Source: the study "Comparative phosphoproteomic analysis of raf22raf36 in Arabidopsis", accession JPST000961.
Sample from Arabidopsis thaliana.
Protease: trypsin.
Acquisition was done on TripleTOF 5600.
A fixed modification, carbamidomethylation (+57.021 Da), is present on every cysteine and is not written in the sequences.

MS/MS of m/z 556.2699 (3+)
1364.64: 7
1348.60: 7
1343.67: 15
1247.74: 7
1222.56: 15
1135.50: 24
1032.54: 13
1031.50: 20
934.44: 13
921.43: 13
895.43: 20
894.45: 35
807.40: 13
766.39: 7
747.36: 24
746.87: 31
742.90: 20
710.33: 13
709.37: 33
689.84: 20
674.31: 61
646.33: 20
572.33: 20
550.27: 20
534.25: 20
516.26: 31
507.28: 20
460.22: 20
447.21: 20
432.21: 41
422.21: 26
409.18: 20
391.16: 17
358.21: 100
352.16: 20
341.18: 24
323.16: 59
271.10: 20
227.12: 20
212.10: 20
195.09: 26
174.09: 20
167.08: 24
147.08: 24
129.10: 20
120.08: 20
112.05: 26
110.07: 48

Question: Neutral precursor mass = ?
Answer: Subtract 1.00728 from the m/z and multiply the result by 3: 1665.788 Da.

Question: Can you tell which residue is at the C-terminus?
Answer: K, that is, lysine.

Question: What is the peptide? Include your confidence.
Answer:
1) SSNSFIHGAGHVDPNK: 99%

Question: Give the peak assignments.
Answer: {"y3": 358.21, "y6": 709.37, "y7": 766.39, "y9": 894.45, "y10": 1031.50, "y10^2": 516.26, "y12^2": 646.33, "y13^2": 689.84, "y14^2": 746.87, "y3-17": 341.18, "b3-18": 271.10, "a2": 147.08, "prec-18^3": 550.27, "int HVD": 352.16, "int GHVD": 409.18, "imm H": 110.07, "imm F": 120.08}

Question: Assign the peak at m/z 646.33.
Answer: The identity of the m/z 646.33 peak is y12^2: the last 12 residues (FIHGAGHVDPNK), charge 2+.

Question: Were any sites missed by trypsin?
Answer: Count: 0.

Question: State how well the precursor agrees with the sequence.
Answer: The calculated value is m/z 556.2693, and the resulting error is +1.2 ppm.